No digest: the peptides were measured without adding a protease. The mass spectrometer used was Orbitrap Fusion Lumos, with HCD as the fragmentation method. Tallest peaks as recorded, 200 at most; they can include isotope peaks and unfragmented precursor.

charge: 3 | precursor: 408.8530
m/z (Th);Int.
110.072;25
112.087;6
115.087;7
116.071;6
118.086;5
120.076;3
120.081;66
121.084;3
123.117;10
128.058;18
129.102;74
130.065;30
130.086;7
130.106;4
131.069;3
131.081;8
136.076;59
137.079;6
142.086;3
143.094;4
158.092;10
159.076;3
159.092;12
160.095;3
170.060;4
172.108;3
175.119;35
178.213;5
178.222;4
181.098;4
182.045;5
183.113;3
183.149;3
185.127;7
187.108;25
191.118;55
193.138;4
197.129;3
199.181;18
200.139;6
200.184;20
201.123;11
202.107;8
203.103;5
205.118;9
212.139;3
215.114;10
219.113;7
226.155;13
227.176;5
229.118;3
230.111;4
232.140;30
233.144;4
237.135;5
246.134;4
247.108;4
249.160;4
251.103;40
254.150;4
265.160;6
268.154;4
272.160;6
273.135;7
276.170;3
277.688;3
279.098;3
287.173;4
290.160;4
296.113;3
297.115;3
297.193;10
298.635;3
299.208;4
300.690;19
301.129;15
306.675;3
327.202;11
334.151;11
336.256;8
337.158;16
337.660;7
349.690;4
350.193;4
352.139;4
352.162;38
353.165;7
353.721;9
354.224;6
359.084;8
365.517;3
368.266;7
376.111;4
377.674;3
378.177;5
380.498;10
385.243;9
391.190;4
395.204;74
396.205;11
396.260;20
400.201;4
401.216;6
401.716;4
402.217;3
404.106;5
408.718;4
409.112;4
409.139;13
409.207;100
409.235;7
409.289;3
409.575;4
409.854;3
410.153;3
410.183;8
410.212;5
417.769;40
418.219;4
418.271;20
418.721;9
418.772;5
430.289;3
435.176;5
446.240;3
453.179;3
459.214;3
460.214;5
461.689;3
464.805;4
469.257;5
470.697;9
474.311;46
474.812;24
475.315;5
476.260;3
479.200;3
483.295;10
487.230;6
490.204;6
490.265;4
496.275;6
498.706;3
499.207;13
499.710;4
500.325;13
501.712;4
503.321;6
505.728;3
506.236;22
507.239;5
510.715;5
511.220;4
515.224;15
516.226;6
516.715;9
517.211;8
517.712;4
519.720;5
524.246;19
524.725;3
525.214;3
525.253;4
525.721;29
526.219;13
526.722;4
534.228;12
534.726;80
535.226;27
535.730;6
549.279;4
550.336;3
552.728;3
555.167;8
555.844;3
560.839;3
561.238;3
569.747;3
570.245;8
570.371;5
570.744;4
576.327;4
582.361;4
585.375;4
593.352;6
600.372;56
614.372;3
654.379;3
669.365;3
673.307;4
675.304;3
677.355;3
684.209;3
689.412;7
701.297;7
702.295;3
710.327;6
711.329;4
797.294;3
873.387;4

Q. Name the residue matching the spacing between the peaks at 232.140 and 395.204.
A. It works out to 163.064, which fits tyrosine (Y) (residue mass 163.063).

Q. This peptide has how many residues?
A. 9 residues long.

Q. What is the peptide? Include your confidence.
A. DVHYWEYGR (almost certain, 99%)

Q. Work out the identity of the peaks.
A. y1 (175.119), y2 (232.140), y3 (395.204), y4 (524.246), y5 (710.327), y6 (873.387), y7++ (505.728), b3 (352.162), b4 (515.224), b5 (701.297), b8++ (525.721), y1-NH3 (158.092), y2-NH3 (215.114), y3-NH3 (378.177), y4-H2O (506.236), b3-H2O (334.151), b8-H2O++ (516.715), a2 (187.108), a4 (487.230), a5 (673.307), internal-VHY (400.201), imm(H) (110.072), imm(R-NH3) (112.087), imm(Y) (136.076), imm(W) (159.092), imm(Y) isotope (137.079), imm(W) isotope (160.095), y2 isotope (233.144), b3 isotope (353.165), y3 isotope (396.205), y4-H2O isotope (507.239), b4 isotope (516.226), y4 isotope (525.253), b8++ isotope (526.219), b8++ 2nd isotope (526.722), b5 isotope (702.295), y5 isotope (711.329)

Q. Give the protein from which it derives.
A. Sorbitol dehydrogenase (SORD, Q00796), residues 48 to 56.

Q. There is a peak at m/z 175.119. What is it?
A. The peak at m/z 175.119 is the ion y1, which here means the last residue (R), charge 1+.

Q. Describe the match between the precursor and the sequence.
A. The error is +1.0 ppm, given a calculated m/z of 408.8526.